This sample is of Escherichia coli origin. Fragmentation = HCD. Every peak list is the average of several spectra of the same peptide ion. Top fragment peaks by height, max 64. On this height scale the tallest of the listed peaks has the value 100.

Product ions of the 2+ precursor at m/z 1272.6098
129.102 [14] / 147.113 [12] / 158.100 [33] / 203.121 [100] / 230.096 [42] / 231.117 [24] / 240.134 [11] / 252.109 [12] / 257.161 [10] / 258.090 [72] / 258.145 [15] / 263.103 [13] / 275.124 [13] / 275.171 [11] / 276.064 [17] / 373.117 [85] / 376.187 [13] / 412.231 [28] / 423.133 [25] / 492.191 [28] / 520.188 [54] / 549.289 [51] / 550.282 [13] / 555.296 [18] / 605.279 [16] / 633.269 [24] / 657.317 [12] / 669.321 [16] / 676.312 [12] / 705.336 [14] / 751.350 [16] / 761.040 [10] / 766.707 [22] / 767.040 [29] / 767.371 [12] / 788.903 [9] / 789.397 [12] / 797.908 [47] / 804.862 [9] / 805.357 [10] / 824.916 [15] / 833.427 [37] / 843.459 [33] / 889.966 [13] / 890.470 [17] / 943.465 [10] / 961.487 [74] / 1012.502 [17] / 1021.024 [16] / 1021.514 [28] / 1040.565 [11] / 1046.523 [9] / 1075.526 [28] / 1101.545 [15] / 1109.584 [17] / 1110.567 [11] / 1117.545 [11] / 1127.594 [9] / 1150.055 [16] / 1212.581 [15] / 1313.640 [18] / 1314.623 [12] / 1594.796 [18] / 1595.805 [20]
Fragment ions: 147.11: y1, 275.17: y2, 412.23: y3, 549.29: y4, 751.35: y6, 961.49: y8, 1075.53: y9, 1212.58: y10, 1313.64: y11, 657.32: y11 2+, 1594.80: y14, 797.91: y14 2+, 833.43: y15 2+, 889.97: y16 2+, 1021.02: y18 2+, 129.10: y1-H2O, 257.16: y2-H2O, 258.15: y2-NH3, 943.47: y8-H2O, 788.90: y14-H2O 2+, 789.40: y14-NH3 2+, 824.92: y15-NH3 2+, 1012.50: y18-NH3 2+, 1314.62: b12-H2O, 240.13: int(APA), 373.12: int(PC(cam)D), 376.19: int(DFI), 423.13: int(C(cam)DF), 520.19: int(PC(cam)DF), 633.27: int(PC(cam)DFI), 890.47: y16 2+ M+1, 1021.51: y18 2+ M+1, 1595.81: y14 M+1
Peptide: M(ox)VPC(cam)DFIAPAITHNPLSDHHQK
P(correct): 55%
Also possible: MVP(ox)C(cam)DFIAPAITHNPLSDHHQK (40%)
The site of the modification is ambiguous.
Protein match: Glucose-6-phosphate isomerase (pgi, P0A6T1)